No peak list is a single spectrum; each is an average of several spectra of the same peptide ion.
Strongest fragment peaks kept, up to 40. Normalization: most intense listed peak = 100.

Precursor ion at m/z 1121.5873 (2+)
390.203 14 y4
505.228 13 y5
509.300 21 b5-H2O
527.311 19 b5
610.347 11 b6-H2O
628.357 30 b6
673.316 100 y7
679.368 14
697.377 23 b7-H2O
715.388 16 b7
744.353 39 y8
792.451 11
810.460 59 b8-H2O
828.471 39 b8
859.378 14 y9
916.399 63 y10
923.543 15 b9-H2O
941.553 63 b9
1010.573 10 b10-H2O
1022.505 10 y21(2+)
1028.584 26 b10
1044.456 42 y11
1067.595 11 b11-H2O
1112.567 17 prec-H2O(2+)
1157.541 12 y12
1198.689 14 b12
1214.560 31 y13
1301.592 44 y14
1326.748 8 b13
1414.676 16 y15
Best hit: VVQSLTSLISGLQGDAPADSAGR - confident, 99%
PTMs: none
Bond coverage: 15 of 22

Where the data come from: The sample was obtained from Zea mays. Precursor fragmentation: CID.